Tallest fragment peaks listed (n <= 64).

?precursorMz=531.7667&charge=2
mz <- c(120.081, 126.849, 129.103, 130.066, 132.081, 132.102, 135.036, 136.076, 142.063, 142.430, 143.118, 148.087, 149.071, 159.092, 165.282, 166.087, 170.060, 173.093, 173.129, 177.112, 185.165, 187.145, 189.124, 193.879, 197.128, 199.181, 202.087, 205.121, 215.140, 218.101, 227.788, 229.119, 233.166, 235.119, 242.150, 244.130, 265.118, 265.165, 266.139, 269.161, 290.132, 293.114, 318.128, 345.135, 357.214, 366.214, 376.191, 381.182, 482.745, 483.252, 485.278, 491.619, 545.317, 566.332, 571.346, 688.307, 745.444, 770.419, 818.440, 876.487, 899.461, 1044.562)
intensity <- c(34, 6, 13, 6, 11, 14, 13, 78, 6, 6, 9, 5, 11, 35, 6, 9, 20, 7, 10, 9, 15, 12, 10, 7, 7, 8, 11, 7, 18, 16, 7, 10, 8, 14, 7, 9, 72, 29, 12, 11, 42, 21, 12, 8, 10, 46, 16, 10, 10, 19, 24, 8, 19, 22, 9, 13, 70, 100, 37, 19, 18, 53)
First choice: YEGFSLPHL
Confidence: 99%
Close rivals: -
Modifications: none
Molecular formula: C51H71N11O14
Theoretical neutral mass: 1061.5182 Da
Intensity explained: 35%
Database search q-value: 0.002
Protein match: Actin-related protein 2 (ACTR2, P61160)
Protein positions: 170-178
Taxon: Homo sapiens
Measured neutral mass: 1061.519 Da
Marked peaks: 120.081 Imm-F | 132.102 y1 | 136.076 Imm-Y | 265.118 a2 | 269.161 y2 | 293.114 b2 | 366.214 y3 | 566.332 y5 | 770.419 y7 | 899.461 y8

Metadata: Organism of origin: Homo sapiens. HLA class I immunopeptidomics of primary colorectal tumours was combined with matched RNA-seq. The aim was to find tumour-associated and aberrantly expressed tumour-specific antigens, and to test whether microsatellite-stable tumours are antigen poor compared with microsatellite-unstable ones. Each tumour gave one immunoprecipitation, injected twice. These are peptides measured without any protease digest. Acquired on Orbitrap Ascend.